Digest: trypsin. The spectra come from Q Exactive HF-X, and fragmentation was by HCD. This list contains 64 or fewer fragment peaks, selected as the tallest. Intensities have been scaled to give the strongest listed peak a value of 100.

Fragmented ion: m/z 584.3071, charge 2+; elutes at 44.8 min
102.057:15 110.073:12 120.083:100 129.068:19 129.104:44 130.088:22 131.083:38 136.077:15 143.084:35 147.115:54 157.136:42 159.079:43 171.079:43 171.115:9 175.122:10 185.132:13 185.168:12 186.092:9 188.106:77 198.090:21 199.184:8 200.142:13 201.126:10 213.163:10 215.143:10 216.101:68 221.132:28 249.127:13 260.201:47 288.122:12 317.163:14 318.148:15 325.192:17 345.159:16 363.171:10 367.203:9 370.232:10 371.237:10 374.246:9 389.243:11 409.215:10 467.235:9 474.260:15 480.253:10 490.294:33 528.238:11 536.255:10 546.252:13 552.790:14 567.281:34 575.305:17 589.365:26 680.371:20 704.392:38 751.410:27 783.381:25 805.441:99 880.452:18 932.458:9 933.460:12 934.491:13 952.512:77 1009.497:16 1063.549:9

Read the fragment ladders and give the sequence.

The precursor appears at m/z 584.3071 with charge 2+; its neutral mass is 1166.600 Da.

Stepping through the y ions from the C-terminus, beginning from water plus a proton (19.018):
y1 147.115: +128.097 = K
y2 260.201: +113.086 = L/I
y3 389.243: +129.042 = E
y4 490.294: +101.051 = T
y5 589.365: +99.071 = V
y6 704.392: +115.027 = D
y7 805.441: +101.049 = T
y8 952.512: +147.071 = F
Delta mass, final y ion to intact peptide (MH+): 215.09 = a gap consistent with N + T, or Q + S

The b series goes from the N-terminus, and its starting value is a proton (1.007):
b2 216.101: +215.094 = a gap consistent with N + T, or Q + S
b3 363.171: +147.070 = F

Putting the steps together: (215.094 Da)FTDVTELK. This is not a full sequence. Any L could be I.

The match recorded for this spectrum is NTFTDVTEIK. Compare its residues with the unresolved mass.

- NT: calculated 215.091, observed 215.094
Its calculated mass is 1166.582 Da, and the precursor gives 1166.600.

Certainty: 99%
Annotation: 120.083 F immonium, 805.441 y7, 188.106 a2, 952.512 y8, 216.101 b2, 147.115 y1, 260.201 y2, 129.104 y1-H2O, 704.392 y6, 490.294 y4, 221.132 int TF-CO, 589.365 y5, 130.088 y1-NH3, 198.090 b2-H2O, 575.305 parent-H2O(2+), 345.159 b3-H2O, 102.057 E immonium, 249.127 int TF, 389.243 y3, 363.171 b3, 201.126 int VT, 371.237 y3-H2O